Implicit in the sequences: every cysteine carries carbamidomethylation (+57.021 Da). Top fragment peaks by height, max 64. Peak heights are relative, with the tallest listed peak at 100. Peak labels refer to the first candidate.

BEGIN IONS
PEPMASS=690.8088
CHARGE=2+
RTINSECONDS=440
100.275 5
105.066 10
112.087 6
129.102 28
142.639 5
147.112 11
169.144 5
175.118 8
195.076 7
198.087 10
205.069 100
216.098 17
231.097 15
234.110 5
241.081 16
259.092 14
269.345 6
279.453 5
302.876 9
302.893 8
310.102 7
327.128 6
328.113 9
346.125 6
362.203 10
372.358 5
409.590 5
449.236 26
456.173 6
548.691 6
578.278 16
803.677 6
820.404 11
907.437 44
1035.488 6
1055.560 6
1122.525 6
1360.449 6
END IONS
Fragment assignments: y1 147.11; y3 362.20; y4 449.24; y5 578.28; y7 820.40; y8 907.44; y9 1035.49; y10 1122.53; b2 259.09; b3 346.13; y1-18 129.10; b2-18 241.08; b3-18 328.11; b4-18 456.17; a2 231.10; internal-SQ-18 198.09; internal-SQ 216.10
Possible sequences:
- EESQSELESSQK 99%
Modifications: none; Chemical formula: C54H89N15O27; Theoretical neutral mass: 1379.6052 Da; Precursor mass error: -1.6 ppm; Precursor neutral mass: 1379.603 Da; Order not fixed by the main ion series: E6-L7, S10-Q11

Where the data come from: In terms of species, the sample is from Mus musculus. Recorded for this sample: treatment: IgG control pull-down. Protease: trypsin. Spectra from Q Exactive, fragmentation method HCD.